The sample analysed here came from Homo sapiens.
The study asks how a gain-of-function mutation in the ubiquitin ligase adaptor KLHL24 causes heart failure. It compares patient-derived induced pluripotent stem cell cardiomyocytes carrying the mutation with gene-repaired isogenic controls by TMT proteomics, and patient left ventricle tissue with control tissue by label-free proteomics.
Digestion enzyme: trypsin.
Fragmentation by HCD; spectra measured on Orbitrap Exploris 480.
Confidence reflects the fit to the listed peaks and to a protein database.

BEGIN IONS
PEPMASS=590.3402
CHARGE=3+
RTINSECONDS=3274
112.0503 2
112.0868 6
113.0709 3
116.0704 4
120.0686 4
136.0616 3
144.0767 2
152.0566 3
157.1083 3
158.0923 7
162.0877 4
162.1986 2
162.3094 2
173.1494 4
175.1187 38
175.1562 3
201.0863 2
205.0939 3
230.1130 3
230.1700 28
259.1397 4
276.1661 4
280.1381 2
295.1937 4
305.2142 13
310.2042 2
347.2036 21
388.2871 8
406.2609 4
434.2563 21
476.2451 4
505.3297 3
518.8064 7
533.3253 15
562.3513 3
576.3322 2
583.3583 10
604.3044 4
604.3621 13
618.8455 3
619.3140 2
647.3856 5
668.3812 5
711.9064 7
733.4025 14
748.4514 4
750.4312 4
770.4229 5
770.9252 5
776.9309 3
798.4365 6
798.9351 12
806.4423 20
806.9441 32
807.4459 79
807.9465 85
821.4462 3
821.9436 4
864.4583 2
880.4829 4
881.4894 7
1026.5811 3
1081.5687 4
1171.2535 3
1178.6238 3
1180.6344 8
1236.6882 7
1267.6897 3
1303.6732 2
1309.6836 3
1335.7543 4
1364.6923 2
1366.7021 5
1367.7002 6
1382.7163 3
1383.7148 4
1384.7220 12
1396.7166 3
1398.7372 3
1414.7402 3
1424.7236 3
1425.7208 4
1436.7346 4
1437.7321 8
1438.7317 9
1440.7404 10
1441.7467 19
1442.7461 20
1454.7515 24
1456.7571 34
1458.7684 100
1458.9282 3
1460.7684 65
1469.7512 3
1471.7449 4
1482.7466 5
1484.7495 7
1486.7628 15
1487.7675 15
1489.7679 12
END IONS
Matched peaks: y1 +R (175.1187), y2 +T (276.1661), y3 +A (347.2036), y4 +E (476.2451), y5 +Q (604.3044), y6 2+ +K(tmtpro) (518.8064), y8 +AE (1236.6882), y8 2+ (618.8455), y9 +V (1335.7543), y9 2+ (668.3812), b1 +(tmtpro)-E (434.2563), b2 +V (533.3253), b3 +A (604.3621), b4 +E (733.4025), b5 2+ +K(tmtpro) (583.3583), b6 2+ +Q (647.3856), b7 2+ +E (711.9064), y1-H2O (157.1083), y1-NH3 (158.0923), y2-NH3 (259.1397), y4-NH3 2+ (230.1130), a1 (406.2609), a2 (505.3297), immonium R-NH3 (112.0868), tag ion (305.2142)
Peptide: (tmtpro)-EVAEK(tmtpro)QEATR
Match confidence: very high, 99%
Modifications: a TMTpro tag on the N-terminus and a TMTpro tag on K5
Molecular formula: C63[13C]14H131N17[15N]4O25
Calculated mass: 1767.9976 Da
Error: +0.7 ppm
Protein match: Nuclear mitotic apparatus protein 1 (NUMA1, Q14980)
Position in protein: 569-578
Taxon: Homo sapiens
Observed mass: 1767.999 Da
Order taken from the database: none